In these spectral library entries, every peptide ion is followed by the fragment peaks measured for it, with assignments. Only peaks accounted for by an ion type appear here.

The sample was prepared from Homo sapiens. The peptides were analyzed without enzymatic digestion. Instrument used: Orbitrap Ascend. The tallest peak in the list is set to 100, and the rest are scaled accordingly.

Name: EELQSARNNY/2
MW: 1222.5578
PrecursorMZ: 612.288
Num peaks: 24
136.076 19 imm Y
182.082 7 y1
231.098 20 a2
241.082 14 b2-H2O
242.151 11 internal LQ
259.092 22 b2
354.167 10 b3-H2O
371.193 5 internal ELQ
474.239 5 y8-H2O^2
483.245 3 y8^2
566.269 15 y4
637.304 14 y5
707.313 8 y6-NH3
724.338 100 y6
796.391 4 b7-H2O
814.405 5 b7
835.375 18 y7-NH3
852.397 56 y7
910.434 4 b8-H2O
928.453 5 b8
948.449 5 y8-NH3
965.480 47 y8
1025.474 24 b9-NH3
1042.495 5 b9
Certainty: 0.99

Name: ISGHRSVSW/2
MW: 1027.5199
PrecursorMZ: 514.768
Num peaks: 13
110.072 10 imm H
159.092 9 imm W
173.129 10 a2
205.097 22 y1
292.130 31 y2
386.200 11 y6^2
403.717 9 b8-H2O^2
709.410 10 a7
737.406 30 b7
806.434 9 b8-H2O
824.438 37 b8
828.410 94 y7
915.445 100 y8
Certainty: 0.99

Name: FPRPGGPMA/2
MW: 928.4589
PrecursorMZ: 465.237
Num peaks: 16
120.081 28 imm F
217.133 4 a2
254.161 4 internal PR
318.149 4 y3
401.229 6 b3
529.243 6 y6
555.305 4 b5
562.309 20 internal PRPGGP
584.330 6 a6
612.325 100 b6
681.383 27 a7
685.344 13 y7
709.378 67 b7
782.398 51 y8
812.423 27 a8
840.419 41 b8
Certainty: 0.99

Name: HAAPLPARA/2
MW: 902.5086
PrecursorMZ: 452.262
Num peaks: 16
110.071 36 imm H
181.109 19 a2
209.103 63 b2
262.130 30 b3-H2O
264.171 3 y5^2
280.141 12 b3
397.220 6 y4-NH3
414.247 7 y4
443.257 6 precursor-H2O^2
490.279 3 b5
624.384 81 y6
678.395 3 y7-NH3
695.421 100 y7
766.457 64 y8
814.469 5 b8
903.523 74 precursor
Certainty: 0.99

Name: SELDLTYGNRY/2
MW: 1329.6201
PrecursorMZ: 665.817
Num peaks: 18
136.076 20 imm Y
189.087 41 a2
199.072 4 b2-H2O
215.139 10 internal LT
217.082 44 b2
229.119 12 internal LD
243.135 7 internal EL
312.156 6 b3-H2O
321.156 5 y2-NH3
330.167 8 b3
443.251 6 internal LDLT
445.193 15 b4
509.250 35 y4
672.309 66 y5
773.359 100 y6
886.441 53 y7
1001.466 72 y8
1114.555 51 y9
Certainty: 0.99

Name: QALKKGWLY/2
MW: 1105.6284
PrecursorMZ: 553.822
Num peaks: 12
136.076 48 imm Y
159.092 12 imm W
182.081 16 y1
182.093 6 b2-H2O
295.165 10 y2
397.737 4 y6^2
454.777 5 b8-NH3^2
666.359 4 y5
794.457 6 y6
907.552 57 y7
908.542 9 b8-NH3
1106.637 100 precursor
Certainty: 0.98